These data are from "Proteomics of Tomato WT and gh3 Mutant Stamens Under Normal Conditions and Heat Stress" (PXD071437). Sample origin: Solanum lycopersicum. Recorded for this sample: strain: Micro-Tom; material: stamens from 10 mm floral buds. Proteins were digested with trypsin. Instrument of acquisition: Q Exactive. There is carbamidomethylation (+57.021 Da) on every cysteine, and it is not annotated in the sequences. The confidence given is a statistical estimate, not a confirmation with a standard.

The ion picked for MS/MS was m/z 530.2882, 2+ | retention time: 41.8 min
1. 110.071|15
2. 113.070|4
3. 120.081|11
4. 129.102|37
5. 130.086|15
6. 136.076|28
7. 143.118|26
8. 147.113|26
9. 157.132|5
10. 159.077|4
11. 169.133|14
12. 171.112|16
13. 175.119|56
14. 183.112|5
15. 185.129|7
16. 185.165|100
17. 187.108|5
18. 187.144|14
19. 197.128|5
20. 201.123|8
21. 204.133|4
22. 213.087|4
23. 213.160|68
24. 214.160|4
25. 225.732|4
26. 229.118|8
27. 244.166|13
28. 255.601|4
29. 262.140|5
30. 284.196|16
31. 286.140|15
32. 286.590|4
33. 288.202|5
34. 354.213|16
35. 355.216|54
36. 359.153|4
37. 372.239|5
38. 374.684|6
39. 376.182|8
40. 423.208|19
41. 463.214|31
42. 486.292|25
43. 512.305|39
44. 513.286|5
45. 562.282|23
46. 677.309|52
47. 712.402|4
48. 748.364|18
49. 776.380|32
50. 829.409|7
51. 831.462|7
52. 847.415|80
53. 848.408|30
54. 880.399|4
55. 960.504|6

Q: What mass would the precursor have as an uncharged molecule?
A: The neutral mass is 1058.562 Da, from (m/z − 1.00728) × 2.

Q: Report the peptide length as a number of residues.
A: A total of 10 residues.

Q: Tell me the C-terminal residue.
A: Lysine, K.

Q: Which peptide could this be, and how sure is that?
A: VLAVDVSNDK
Conf.: 0.99
Not ruled out: none found

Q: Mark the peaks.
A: 129.102 [y1-H2O], 130.086 [y1-NH3], 143.118 [int(AV-CO)], 147.113 [y1], 157.132 [int(LA-CO)], 171.112 [int(AV)], 185.129 [int(LA)], 185.165 [a2], 187.108 [int(VS)], 213.160 [b2], 262.140 [y2], 284.196 [b3], 286.140 [int(AVD)], 359.153 [y3-NH3], 376.182 [y3], 463.214 [y4], 562.282 [y5], 677.309 [y6], 776.380 [y7], 829.409 [y8-H2O], 847.415 [y8], 960.504 [y9]